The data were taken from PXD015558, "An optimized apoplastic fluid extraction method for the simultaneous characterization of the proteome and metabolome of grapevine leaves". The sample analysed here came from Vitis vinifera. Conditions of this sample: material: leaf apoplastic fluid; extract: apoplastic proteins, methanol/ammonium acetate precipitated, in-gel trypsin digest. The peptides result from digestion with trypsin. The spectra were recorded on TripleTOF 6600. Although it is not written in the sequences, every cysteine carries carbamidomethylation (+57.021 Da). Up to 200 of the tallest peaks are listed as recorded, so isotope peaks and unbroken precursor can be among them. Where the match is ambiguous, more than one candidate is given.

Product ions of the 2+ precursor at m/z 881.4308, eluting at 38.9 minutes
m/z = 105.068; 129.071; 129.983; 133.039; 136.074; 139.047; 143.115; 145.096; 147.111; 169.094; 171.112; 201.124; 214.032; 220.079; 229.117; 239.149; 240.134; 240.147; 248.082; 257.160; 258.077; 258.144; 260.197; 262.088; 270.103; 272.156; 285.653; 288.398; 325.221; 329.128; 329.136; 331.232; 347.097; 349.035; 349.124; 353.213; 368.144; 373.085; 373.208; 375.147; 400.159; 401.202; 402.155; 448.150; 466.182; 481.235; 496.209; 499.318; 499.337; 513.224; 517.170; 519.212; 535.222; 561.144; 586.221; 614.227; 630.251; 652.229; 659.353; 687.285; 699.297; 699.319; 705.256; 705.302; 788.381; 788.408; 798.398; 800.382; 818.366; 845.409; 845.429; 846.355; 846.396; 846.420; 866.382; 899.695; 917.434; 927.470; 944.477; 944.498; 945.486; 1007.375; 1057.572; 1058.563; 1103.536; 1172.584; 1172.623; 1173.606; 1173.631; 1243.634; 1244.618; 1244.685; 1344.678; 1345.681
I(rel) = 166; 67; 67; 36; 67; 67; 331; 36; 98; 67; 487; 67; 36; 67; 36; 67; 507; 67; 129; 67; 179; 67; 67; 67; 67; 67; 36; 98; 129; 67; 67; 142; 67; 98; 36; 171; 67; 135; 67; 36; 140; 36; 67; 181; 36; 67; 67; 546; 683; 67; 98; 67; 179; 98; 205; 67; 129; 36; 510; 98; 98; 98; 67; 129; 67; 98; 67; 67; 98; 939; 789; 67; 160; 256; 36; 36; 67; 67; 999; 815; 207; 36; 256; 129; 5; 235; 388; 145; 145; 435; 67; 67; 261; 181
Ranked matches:
- GISCTADIVGECPAALK (prob. 0.99)
Modified residues: only the fixed ones
Share of listed intensity explained: 54%
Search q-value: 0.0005
Observed mass: 1760.847 Da
Order taken from the database: G1-I2, P13-A14
Matched peaks:
| m/z | ion |
|---|---|
| 147.11 | y1 |
| 260.20 | y2 |
| 331.23 | y3 |
| 499.32 | y5 |
| 659.35 | y6 |
| 788.41 | y7 |
| 845.41 | y8 |
| 944.48 | y9 |
| 1057.57 | y10 |
| 1172.58 | y11 |
| 1243.63 | y12 |
| 1344.68 | y13 |
| 171.11 | b2 |
| 258.14 | b3 |
| 519.21 | b5 |
| 705.30 | b7 |
| 818.37 | b8 |
| 917.43 | b9 |
| 1103.54 | b11 |
| 927.47 | y9-NH3 |
| 240.13 | b3-H2O |
| 400.16 | b4-H2O |
| 687.29 | b7-H2O |
| 800.38 | b8-H2O |
| 143.12 | a2 |
| 169.09 | int PA |
| 201.12 | int IS |
| 229.12 | int DI |
| 262.09 | int CT |
| 329.13 | int CPA |
| 347.10 | int GEC |
| 353.21 | int PAAL |
| 401.20 | int TADI |
| 448.15 | int CTAD |
| 133.04 | immonium C(cam) |
| 945.49 | y9 M+1 |
| 1058.56 | y10 M+1 |
| 1173.61 | y11 M+1 |
| 1244.62 | y12 M+1 |
| 1345.68 | y13 M+1 |